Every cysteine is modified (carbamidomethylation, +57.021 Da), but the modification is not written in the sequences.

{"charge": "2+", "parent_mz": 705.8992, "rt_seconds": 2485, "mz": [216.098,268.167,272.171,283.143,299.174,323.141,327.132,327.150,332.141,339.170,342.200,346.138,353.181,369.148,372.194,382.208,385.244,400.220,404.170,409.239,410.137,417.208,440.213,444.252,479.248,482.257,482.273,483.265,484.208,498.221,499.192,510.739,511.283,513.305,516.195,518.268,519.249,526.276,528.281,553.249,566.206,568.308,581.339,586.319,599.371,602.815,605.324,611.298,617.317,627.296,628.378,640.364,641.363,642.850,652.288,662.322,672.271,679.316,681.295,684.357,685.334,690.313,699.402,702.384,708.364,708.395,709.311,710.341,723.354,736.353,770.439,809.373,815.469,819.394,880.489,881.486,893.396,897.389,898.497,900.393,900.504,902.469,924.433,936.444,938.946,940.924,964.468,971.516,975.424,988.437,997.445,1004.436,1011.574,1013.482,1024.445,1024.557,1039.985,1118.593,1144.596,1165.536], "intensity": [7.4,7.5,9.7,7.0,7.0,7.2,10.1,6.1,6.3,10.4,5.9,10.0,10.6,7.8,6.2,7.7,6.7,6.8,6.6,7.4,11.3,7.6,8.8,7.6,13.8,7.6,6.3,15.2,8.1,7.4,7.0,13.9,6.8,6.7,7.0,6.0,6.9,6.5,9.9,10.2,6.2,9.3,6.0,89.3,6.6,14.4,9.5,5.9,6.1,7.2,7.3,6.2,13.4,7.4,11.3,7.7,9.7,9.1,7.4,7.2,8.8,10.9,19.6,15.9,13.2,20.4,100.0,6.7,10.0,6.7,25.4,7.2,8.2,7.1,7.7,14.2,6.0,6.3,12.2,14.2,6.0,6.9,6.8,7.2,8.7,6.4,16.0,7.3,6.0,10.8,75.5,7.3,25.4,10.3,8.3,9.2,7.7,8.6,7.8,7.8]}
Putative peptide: AISQLQALPGGDIK
Conf.: 0.90
Next best: none found
Theoretical neutral mass: 1409.7878 Da
Intensity explained: 23%
Backbone bonds with an ion: 5 of 13
Measured neutral mass: 1409.784 Da
Peak labels: 586.319 [y6] | 699.402 [y7] | 770.439 [y8] | 898.497 [y9] | 1011.574 [y10] | 400.220 [b4] | 513.305 [b5] | 641.363 [b6] | 568.308 [y6-H2O] | 880.489 [y9-H2O] | 605.324 [y12-NH3++] | 382.208 [b4-H2O] | 268.167 [internal LPG] | 327.132 [internal PGGD] | 440.213 [internal PGGDI]

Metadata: Source species: Arabidopsis thaliana. Enzyme used for proteolysis: trypsin. Measurements were performed with maXis as the instrument.